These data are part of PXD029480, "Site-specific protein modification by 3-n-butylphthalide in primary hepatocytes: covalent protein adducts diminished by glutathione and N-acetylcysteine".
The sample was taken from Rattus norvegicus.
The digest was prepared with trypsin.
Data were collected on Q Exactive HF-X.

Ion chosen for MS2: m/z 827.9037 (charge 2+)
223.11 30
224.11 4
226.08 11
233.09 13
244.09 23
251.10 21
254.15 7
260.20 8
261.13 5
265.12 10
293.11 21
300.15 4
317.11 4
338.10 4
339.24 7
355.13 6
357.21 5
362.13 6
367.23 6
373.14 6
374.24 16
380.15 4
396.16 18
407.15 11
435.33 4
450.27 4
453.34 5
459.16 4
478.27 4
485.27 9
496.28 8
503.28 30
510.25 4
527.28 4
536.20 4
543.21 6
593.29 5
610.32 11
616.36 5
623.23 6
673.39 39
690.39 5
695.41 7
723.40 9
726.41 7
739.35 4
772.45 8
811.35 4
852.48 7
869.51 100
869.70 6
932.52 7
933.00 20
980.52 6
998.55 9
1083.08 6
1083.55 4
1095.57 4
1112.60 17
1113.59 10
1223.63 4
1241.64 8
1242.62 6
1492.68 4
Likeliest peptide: YSYENEPVGIENLK
How sure: 99%
Mods: none
Calculated monoisotopic mass: 1653.7886 Da
Precursor mass error: +2.6 ppm
Bonds covered: 11 of 13
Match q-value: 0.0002
Protein match: Microsomal triglyceride transfer protein large subunit (Mttp, D4A1W8)
Residues: 136-149
Protein's organism: Rattus norvegicus
Neutral mass: 1653.793 Da
Termini: one end was not made by the enzyme
Order taken from the database: Y1-S2, L13-K14
Fragment annotation: 223.11 a2; 233.09 b2-H2O; 251.10 b2; 254.15 int(PVG); 260.20 y2; 357.21 y3-NH3; 374.24 y3; 396.16 b3-H2O; 485.27 y4-H2O; 496.28 int(PVGIE); 503.28 y4; 536.20 int(YENE); 543.21 b4; 610.32 int(PVGIEN); 616.36 y5; 673.39 y6; 772.45 y7; 852.48 y8-NH3; 869.51 y8; 998.55 y9; 1095.57 y10-NH3; 1112.60 y10; 1223.63 y11-H2O; 1241.64 y11